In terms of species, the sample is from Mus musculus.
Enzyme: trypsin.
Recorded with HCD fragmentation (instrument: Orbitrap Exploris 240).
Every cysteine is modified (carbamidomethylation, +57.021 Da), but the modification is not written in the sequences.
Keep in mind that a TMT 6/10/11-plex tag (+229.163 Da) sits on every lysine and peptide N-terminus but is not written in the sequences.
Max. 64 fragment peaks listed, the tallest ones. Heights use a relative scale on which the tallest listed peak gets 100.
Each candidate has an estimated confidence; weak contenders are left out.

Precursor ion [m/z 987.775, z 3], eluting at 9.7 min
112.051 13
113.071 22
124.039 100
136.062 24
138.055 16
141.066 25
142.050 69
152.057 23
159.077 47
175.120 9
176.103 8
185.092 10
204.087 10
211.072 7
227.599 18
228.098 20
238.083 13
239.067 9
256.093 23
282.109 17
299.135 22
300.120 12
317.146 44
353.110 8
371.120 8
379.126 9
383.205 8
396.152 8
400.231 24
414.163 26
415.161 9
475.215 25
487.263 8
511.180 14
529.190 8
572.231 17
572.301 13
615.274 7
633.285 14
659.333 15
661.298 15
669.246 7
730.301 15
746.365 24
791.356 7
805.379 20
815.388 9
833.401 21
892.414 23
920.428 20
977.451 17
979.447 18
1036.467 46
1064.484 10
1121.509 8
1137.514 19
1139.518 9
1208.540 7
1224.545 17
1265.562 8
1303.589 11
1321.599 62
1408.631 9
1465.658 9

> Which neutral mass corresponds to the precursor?
Take the m/z, subtract 1.00728, multiply what remains by 3, and you get 2960.303 Da.

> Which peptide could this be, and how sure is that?
GGGGNSSSSGSGSGSGSGSPSTGSSGSSSSPGAR (0.99)

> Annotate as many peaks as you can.
m/z 175.120: y1 +R
m/z 400.231: y4 +PGA
m/z 487.263: y5 +S
m/z 805.379: y9
m/z 892.414: y10 +S
m/z 979.447: y11 +S
m/z 1036.467: y12 +G
m/z 1137.514: y13 +T
m/z 1224.545: y14 +S
m/z 1321.599: y15 +P
m/z 661.298: y15++
m/z 1408.631: y16 +S
m/z 1465.658: y17 +G
m/z 572.301: b5
m/z 659.333: b6 +S
m/z 746.365: b7 +S
m/z 833.401: b8 +S
m/z 920.428: b9 +S
m/z 977.451: b10 +G
m/z 1064.484: b11 +S
m/z 1121.509: b12 +G
m/z 1208.540: b13 +S
m/z 1265.562: b14 +G
m/z 383.205: y4-NH3
m/z 1303.589: y15-H2O
m/z 815.388: b8-H2O